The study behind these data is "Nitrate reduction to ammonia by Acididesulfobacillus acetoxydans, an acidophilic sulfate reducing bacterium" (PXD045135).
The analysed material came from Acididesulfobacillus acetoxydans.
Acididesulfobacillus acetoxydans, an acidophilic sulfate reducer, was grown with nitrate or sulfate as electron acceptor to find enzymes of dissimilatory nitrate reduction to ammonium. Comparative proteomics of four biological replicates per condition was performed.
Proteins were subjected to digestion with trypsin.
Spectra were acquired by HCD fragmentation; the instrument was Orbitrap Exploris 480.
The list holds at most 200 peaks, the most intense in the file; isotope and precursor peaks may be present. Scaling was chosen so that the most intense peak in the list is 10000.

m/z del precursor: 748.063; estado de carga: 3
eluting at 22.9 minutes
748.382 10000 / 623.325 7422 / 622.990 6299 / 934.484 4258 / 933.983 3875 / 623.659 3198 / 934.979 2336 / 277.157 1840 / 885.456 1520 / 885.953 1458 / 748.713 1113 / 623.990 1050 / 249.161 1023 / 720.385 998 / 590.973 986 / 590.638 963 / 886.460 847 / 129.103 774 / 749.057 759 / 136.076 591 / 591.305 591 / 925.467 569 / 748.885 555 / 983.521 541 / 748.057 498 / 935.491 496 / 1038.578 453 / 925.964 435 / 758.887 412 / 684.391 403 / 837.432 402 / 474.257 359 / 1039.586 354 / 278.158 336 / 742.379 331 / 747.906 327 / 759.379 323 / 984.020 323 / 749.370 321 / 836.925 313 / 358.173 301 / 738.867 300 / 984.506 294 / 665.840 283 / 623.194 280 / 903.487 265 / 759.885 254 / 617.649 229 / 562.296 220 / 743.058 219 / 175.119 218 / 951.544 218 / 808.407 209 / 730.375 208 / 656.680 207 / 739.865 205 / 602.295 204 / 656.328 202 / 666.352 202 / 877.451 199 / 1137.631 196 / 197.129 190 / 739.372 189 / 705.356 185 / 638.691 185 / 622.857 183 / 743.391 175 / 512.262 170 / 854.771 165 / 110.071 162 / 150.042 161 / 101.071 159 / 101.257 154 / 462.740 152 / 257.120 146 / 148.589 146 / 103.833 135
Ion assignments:
- y1, 175.12
- y6, 602.30
- y9(2+), 512.26
- y12(2+), 665.84
- y13(2+), 758.89
- y14(2+), 808.41
- y15(2+), 836.93
- y16(2+), 885.46
- y17(3+), 622.99
- y18(2+), 983.52
- b2, 277.16
- b16(2+), 933.98
- b16-17(2+), 925.47
- a2, 249.16
- prec-17(3+), 742.38
- internal-VP, 197.13
- immonium Q, 101.07
- immonium H, 110.07
- immonium Y, 136.08
- b2 13C, 278.16
- y17(3+) 13C, 623.33
- y17(3+) 13C2, 623.66
- y17(3+) 13C3, 623.99
- y15(2+) 13C, 837.43
- y16(2+) 13C, 885.95
- y16(2+) 13C2, 886.46
- b16-17(2+) 13C, 925.96
- b16(2+) 13C, 934.48
- b16(2+) 13C2, 934.98
- y18(2+) 13C, 984.02
Proposed sequence: LYVPPGVWGHLHQRPEGGSR (99%)
Calculated monoisotopic mass: 2241.1556 Da
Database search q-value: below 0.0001
From protein: Hydantoinase/oxoprolinase (DEACI_2604, A0A8S0VXI1)
Measured neutral mass: 2241.167 Da